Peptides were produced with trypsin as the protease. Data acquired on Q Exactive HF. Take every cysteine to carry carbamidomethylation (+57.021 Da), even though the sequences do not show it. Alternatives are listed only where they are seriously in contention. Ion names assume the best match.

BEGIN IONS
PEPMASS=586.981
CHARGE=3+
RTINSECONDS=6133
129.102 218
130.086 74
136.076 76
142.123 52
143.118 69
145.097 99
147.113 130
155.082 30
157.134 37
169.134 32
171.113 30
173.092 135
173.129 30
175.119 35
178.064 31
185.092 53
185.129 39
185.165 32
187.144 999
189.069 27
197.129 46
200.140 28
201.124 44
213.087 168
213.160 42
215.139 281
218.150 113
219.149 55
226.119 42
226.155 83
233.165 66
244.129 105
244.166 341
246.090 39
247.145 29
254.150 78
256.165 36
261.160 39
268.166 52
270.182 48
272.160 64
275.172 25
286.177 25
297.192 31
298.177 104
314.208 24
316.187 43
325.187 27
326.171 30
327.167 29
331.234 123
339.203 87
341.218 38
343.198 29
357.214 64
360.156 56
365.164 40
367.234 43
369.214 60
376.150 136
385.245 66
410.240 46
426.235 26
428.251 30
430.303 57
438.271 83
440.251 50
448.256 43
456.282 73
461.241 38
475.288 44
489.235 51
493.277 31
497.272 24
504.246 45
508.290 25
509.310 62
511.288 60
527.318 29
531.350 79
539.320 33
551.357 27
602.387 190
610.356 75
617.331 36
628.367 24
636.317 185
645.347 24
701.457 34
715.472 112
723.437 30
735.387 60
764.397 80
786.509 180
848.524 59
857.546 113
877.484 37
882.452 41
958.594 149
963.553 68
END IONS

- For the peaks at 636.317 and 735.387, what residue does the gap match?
  Here the gap is 99.070, a match for valine (V) with its residue mass of 99.068.

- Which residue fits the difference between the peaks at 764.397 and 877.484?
  Observed difference: 113.087. Matching residue: leucine or isoleucine (L/I). Residue mass: 113.084.

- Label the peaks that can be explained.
  147.113 y1
244.166 y2
448.256 y4
636.317 y6
735.387 y7
882.452 y8
261.160 b2
764.397 b6
877.484 b7
129.102 y1-18
130.086 y1-17
226.155 y2-18
233.165 a2
136.076 Imm-Y

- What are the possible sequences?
  LFKPDYIFVGMGFPK
Conf.: confident
Close rivals: -
Probably co-isolated: LPDFILSLGAK, charge 2, m/z 587.35; its peaks: y2 218.150, y3 275.172, b3 326.171, y5 475.288, y7 701.457, y8 848.524, y9 963.553